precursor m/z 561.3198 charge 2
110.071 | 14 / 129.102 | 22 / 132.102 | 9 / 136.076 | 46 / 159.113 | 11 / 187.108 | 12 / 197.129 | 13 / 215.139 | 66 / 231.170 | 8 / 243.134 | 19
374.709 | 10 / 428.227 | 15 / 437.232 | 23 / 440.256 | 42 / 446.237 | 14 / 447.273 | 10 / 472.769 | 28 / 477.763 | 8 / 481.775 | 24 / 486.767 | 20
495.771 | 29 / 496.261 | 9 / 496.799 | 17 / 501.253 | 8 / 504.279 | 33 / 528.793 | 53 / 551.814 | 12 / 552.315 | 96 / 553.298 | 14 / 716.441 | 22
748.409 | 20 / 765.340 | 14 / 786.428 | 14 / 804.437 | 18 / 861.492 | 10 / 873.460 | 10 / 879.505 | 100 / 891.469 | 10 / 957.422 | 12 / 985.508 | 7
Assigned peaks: y1 132.102, y2 231.170, y6 716.441, y7 879.505, y7^2 440.256, y8^2 496.799, b2 243.134, b6 804.437, b7 891.469, b7^2 446.237, b8^2 495.771, y7-H2O 861.492, b6-H2O 786.428, b7-H2O 873.460, b7-H2O^2 437.232, b8-H2O^2 486.767, a2 215.139, prec-H2O^2 552.315, internal-SV-CO 159.113, internal-SV 187.108, Y immonium 136.076
Plausible peptides:
1. EIYNRKSVL (secure, 99%)
Mods: none | Molecular formula: C50H84N14O15 | Calculated mass: 1120.6241 Da | Error: +0.9 ppm | Explained intensity: 65% | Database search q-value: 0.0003 | Protein: Serine-protein kinase ATM (ATM, Q13315) | Protein's organism: Homo sapiens | Observed mass: 1120.625 Da | Residues whose order the peaks leave open: N4-K6

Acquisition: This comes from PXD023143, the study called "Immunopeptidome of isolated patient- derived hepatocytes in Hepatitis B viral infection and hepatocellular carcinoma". Sample species: Homo sapiens. Experimental condition: extract: HLA-I bound peptides (immunoprecipitation). Was there a digestion step? No, the peptides were measured without protease treatment. Spectra were acquired by HCD fragmentation; the instrument was Orbitrap Fusion Lumos.